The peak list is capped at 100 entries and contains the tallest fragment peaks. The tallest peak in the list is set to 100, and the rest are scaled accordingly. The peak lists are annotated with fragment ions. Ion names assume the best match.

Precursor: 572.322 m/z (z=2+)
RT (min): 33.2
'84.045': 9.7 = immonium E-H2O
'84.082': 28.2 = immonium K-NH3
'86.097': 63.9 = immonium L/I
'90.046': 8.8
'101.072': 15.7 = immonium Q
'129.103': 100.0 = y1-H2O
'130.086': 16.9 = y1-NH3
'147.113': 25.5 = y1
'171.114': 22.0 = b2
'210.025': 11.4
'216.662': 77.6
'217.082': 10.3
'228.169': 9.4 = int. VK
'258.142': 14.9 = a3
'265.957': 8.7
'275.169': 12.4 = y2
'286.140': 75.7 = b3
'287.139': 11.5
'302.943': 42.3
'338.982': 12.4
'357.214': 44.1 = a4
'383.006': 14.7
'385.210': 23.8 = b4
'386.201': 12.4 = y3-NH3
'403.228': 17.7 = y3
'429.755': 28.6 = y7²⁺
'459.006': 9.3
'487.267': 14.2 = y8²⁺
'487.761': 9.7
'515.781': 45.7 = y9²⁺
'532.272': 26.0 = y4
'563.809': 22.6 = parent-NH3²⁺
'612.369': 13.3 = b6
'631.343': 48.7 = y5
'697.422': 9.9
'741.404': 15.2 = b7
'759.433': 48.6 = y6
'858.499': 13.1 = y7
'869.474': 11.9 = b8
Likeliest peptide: LGDVKVEQQK
Chance of being right: 99%
Mods: none
Share of listed intensity explained: 77%
Bond coverage: 9 of 9
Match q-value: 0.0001
Measured neutral mass: 1142.629 Da

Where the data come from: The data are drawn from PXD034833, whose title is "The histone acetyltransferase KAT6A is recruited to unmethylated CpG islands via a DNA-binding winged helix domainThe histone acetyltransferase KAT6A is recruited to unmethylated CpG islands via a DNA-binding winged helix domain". Sample from Homo sapiens. Experimental condition: strain: HEK293; material: cells; extract: FLAG immunoprecipitation. The digest was prepared with trypsin. How were the spectra acquired? On Q Exactive HF, using HCD.